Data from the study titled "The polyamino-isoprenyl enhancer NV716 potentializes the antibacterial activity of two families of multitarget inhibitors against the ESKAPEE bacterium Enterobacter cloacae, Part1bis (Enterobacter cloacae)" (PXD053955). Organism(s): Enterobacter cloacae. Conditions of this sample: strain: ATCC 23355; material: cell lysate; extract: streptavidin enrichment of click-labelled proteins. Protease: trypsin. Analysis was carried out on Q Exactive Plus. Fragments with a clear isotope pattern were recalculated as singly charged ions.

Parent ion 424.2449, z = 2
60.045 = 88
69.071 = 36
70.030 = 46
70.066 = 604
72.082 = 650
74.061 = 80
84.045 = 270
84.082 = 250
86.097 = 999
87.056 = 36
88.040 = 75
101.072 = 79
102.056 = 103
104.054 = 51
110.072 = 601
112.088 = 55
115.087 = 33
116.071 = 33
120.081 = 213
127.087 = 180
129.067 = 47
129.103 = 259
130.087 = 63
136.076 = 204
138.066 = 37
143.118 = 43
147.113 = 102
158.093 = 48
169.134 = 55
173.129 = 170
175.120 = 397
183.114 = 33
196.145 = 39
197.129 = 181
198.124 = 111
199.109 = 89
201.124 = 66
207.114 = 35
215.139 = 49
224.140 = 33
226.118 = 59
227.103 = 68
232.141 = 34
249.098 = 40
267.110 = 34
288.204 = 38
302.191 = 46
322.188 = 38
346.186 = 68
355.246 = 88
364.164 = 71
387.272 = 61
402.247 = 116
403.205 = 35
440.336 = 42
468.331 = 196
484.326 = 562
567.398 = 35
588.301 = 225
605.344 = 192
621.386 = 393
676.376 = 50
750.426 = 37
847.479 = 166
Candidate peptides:
1) PEHPVIR: very high
Modifications: none
Molecular formula: C38H62N12O10
Monoisotopic mass: 846.4712 Da
Precursor mass error: +4.8 ppm
Share of listed intensity explained: 60%
Measured neutral mass: 846.475 Da
Peptide ends: one end was not made by the enzyme
Order taken from the database: none
Explained peaks:
60.045 = 88 n/a
69.071 = 36 n/a
70.030 = 46 n/a
70.066 = 604 immonium P
72.082 = 650 immonium V
74.061 = 80 n/a
84.045 = 270 immonium E-H2O
84.082 = 250 n/a
86.097 = 999 immonium L/I
87.056 = 36 n/a
88.040 = 75 n/a
101.072 = 79 n/a
102.056 = 103 immonium E
104.054 = 51 n/a
110.072 = 601 immonium H
112.088 = 55 immonium R-NH3
115.087 = 33 n/a
116.071 = 33 n/a
120.081 = 213 n/a
127.087 = 180 n/a
129.067 = 47 n/a
129.103 = 259 n/a
130.087 = 63 n/a
136.076 = 204 n/a
138.066 = 37 n/a
143.118 = 43 n/a
147.113 = 102 n/a
158.093 = 48 y1-NH3
169.134 = 55 PV-CO internal
173.129 = 170 n/a
175.120 = 397 y1
183.114 = 33 n/a
196.145 = 39 n/a
197.129 = 181 PV internal
198.124 = 111 n/a
199.109 = 89 a2
201.124 = 66 n/a
207.114 = 35 n/a
215.139 = 49 n/a
224.140 = 33 n/a
226.118 = 59 n/a
227.103 = 68 b2
232.141 = 34 n/a
249.098 = 40 EH-H2O internal
267.110 = 34 EH internal
288.204 = 38 y2
302.191 = 46 n/a
322.188 = 38 n/a
346.186 = 68 n/a
355.246 = 88 n/a
364.164 = 71 b3
387.272 = 61 y3
402.247 = 116 n/a
403.205 = 35 n/a
440.336 = 42 n/a
468.331 = 196 n/a
484.326 = 562 y4
567.398 = 35 n/a
588.301 = 225 n/a
605.344 = 192 n/a
621.386 = 393 y5
676.376 = 50 n/a
750.426 = 37 y6
847.479 = 166 prec